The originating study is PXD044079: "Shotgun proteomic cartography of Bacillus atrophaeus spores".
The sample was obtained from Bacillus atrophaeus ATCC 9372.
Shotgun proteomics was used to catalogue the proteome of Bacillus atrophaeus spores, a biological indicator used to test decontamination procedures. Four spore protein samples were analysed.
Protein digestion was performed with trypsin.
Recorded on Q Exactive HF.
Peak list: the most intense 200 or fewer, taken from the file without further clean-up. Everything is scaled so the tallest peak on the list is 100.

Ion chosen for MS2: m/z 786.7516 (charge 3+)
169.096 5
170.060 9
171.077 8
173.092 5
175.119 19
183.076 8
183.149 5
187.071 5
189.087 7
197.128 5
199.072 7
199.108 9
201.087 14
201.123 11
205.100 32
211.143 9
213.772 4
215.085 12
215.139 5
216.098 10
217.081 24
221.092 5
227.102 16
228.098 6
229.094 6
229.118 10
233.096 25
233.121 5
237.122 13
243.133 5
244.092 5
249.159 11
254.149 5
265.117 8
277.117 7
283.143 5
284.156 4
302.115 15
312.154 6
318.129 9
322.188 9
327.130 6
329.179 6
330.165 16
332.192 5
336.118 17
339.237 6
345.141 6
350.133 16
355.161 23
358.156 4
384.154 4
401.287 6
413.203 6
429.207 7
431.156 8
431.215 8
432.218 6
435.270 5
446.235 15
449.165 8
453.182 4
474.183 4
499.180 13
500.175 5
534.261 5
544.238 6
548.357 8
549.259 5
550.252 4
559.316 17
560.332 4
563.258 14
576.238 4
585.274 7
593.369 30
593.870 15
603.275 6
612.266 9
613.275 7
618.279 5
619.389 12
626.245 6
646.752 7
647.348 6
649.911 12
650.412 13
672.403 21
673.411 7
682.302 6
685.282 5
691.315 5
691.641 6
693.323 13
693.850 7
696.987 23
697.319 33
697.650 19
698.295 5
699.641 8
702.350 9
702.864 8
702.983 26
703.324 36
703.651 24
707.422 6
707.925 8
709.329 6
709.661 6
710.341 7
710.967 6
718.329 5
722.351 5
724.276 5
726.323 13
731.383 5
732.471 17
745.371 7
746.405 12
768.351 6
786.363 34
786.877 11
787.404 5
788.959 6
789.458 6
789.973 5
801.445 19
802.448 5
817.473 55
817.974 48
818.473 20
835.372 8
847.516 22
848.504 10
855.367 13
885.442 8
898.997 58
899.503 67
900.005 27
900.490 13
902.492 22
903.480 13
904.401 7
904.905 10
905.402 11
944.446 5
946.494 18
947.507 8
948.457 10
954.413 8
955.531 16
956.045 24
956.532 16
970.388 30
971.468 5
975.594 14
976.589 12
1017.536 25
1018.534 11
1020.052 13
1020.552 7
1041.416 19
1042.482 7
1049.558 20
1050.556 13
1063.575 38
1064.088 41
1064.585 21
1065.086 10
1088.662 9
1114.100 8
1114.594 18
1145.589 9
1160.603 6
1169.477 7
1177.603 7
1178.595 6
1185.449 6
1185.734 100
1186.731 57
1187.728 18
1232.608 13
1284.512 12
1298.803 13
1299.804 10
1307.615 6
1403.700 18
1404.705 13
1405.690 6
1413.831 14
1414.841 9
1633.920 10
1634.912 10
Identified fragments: 175.119 y1, 205.100 a2, 215.085 b2-H2O, 233.096 b2, 302.115 b3-H2O, 312.154 internal SEL-H2O, 318.129 internal TSE, 322.188 y2, 330.165 internal SEL, 336.118 internal GYD, 339.237 internal PLK, 384.154 internal YGY, 431.156 b4-H2O, 435.270 y3, 449.165 b4, 499.180 internal YGYD, 544.238 b5-H2O, 548.357 y4, 593.369 y10^2+, 593.870 y10^2+ isotope, 619.389 y5, 649.911 y11^2+, 650.412 y11^2+ isotope, 707.422 y12^2+, 707.925 y12^2+ isotope, 732.471 y6, 788.959 y13^2+, 789.458 y13^2+ isotope, 817.473 y14^2+, 817.974 y14^2+ isotope, 818.473 y14^2+ 2nd isotope, 847.516 y7, 898.997 y15^2+, 899.503 y15^2+ isotope, 900.005 y15^2+ 2nd isotope, 955.531 y16^2+, 975.594 y8, 976.589 y8 isotope, 1020.052 y17^2+, 1020.552 y17^2+ isotope, 1063.575 y18^2+, 1088.662 y9, 1114.100 y19^2+, 1114.594 y19^2+ isotope, 1185.734 y10, 1186.731 y10 isotope, 1187.728 y10 2nd isotope, 1298.803 y11, 1299.804 y11 isotope, 1413.831 y12, 1414.841 y12 isotope, 1633.920 y14, 1634.912 y14 isotope
ID: MTSELYGYDLPLKDIALIFR
Reliability: 0.99
Modified residues: none
Elemental formula: C110H172N24O31S
Calculated monoisotopic mass: 2357.2341 Da
Share of listed intensity explained: 42%
Organism: Bacillus atrophaeus
Residues the ladder does not order: none
Apparently also in the isolation window: IDLSQAEAVMDLIR (2+, m/z 787.42): 229.118 b2, 401.287 y3, 647.348 y5, 946.494 y8, 1017.536 y9, 1145.589 y10